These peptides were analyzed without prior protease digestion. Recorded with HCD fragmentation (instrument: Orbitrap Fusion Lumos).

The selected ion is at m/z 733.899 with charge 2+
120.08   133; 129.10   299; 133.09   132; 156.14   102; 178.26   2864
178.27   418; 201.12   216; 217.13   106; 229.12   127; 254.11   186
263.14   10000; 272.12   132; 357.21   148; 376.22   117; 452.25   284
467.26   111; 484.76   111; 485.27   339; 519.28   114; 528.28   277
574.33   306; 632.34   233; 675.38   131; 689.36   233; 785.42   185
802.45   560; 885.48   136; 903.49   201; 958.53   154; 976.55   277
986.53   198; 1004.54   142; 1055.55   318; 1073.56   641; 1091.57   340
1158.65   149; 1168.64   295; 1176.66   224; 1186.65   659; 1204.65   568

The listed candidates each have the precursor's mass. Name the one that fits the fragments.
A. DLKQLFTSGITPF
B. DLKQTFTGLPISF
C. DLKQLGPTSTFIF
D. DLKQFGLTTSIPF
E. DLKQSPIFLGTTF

DLKQFGLTTSIPF (D).

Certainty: 99%
Marked peaks: 263.14 y2, 1186.65 b11-H2O, 1073.56 b10-H2O, 1204.65 b11, 802.45 b7, 1091.57 b10, 485.27 b4, 452.25 b8++, 976.55 a9, 632.34 b5, 689.36 b6, 1176.66 a11, 201.12 a2, 903.49 b8, 986.53 b9-H2O, 785.42 b7-NH3, 357.21 b3, 1004.54 b9, 885.48 b8-H2O, 120.08 imm. F, 229.12 b2, 376.22 y3, 467.26 b4-H2O